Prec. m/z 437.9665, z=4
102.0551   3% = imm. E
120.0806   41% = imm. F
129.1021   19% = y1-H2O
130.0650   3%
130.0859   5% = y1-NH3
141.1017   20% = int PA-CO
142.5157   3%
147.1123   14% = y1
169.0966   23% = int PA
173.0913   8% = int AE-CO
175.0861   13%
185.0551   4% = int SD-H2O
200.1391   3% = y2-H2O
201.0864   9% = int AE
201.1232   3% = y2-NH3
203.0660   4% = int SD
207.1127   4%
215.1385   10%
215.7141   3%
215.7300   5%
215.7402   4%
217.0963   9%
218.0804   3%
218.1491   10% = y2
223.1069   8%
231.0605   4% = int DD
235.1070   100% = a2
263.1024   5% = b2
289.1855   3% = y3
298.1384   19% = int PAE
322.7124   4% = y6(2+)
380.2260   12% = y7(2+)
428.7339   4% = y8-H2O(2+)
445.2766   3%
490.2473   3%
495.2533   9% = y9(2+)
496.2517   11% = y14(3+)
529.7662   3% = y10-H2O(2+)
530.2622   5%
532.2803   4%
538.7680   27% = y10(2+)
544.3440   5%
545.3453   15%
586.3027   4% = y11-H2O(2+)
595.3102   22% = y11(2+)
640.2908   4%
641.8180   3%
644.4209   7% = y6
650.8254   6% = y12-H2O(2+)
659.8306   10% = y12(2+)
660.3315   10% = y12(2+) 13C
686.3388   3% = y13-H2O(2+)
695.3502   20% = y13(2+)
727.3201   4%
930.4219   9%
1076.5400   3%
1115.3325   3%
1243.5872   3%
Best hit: DFPAEISDDDRKAAAK
Confidence in the match: 0.99
Calculated monoisotopic mass: 1747.8377 Da
Species: Stylophora pistillata
Observed mass: 1747.837 Da
Order not shown by the fragments: D1-F2, R11-A13

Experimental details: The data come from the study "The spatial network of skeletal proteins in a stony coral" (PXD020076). The material is from Stylophora pistillata. Experimental condition: material: skeleton (cleaned skeletal powder); treatment: BS3 cross-linking; extract: EDTA-soluble skeletal organic matrix. Digestion was done with trypsin. Measurements were performed with Q Exactive HF as the instrument.